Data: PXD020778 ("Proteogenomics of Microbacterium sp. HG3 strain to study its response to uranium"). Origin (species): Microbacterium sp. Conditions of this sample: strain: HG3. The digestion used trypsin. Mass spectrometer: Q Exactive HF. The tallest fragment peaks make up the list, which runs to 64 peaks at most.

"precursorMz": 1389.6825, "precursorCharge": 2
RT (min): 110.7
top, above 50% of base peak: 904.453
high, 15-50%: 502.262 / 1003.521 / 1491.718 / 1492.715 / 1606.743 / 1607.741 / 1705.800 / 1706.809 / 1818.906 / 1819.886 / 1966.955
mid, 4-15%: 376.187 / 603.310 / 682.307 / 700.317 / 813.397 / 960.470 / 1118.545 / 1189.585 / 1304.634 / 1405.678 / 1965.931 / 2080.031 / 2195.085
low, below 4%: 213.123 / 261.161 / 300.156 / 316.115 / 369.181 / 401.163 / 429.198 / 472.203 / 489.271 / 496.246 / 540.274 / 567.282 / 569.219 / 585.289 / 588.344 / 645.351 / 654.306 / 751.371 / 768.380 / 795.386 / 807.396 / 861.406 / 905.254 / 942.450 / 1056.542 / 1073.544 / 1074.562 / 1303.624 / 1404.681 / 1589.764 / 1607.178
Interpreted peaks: 261.161 [int. LF], 300.156 [b3], 316.115 [int. GEE], 376.187 [int. DLF], 401.163 [int. EGVD], 429.198 [b4], 489.271 [int. DLFL], 502.262 [y4], 567.282 [b6-18], 585.289 [b6], 603.310 [y5], 682.307 [b7-18], 700.317 [b7], 795.386 [b8-18], 807.396 [y7], 813.397 [b8], 904.453 [y8], 942.450 [b9-18], 960.470 [b9], 1003.521 [y9], 1073.544 [b10], 1118.545 [y10], 1189.585 [y11], 1303.624 [y12], 1304.634 [y24^2], 1404.681 [y13], 1405.678 [y13 iso1], 1491.718 [y14], 1492.715 [y14 iso1], 1589.764 [b15], 1606.743 [y15], 1607.741 [y15 iso1], 1705.800 [y16], 1706.809 [y16 iso1], 1818.906 [y17], 1965.931 [y18]
Candidate: LGEEGVDLFLVDSTNADVPGFTPTER (99%)
Modified residues: none; Precursor error: +3.9 ppm; Bond coverage: 19 of 25; Residues the ladder does not order: L1-G2, G5-V6, G20-F21, P23-R26